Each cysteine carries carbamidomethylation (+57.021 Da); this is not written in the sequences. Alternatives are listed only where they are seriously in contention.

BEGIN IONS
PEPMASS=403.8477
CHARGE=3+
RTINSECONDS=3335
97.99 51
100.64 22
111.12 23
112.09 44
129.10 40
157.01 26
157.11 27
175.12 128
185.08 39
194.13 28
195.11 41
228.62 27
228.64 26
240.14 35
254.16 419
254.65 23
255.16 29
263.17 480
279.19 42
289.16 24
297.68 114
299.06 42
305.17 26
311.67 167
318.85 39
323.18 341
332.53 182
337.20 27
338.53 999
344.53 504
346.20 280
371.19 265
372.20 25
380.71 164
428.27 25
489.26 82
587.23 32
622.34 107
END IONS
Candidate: RPS(+79.97)PS(+79.97)PPRR [very high]
Modifications: phosphorylation on S3 and phosphorylation on S5 | Formula: C44H78N18O18P2 | Monoisotopic mass: 1208.5217 Da | Mass error: -0.3 ppm | Backbone bonds with an ion: 4 of 8 | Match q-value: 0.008 | Species: Caenorhabditis elegans | Order not fixed by the main ion series: R1-P2, S3-S5, P7-R8
Ions assigned: 175.12 is y1; 428.27 is y3; 263.17 is y4(2+); 254.16 is b2; 157.11 is y1-H2O; 254.65 is y4-NH3(2+); 297.68 is y5-H3PO4(2+); 346.20 is y6-H3PO4(2+); 323.18 is b3-H3PO4; 587.23 is b5-H3PO4; 371.19 is parent-H3PO4(3+); 195.11 is int. PP; 112.09 is imm(R-NH3)

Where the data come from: Origin (species): Caenorhabditis elegans. Sample details: material: whole animals, neuronal proteins labelled by TurboID; genotype: pkc-1(nj3) loss of function; pan-neuronal TurboID; time: young adult; extract: streptavidin-enriched proteins, phosphopeptides. enzyme=trypsin. Measured on Q Exactive HF (HCD).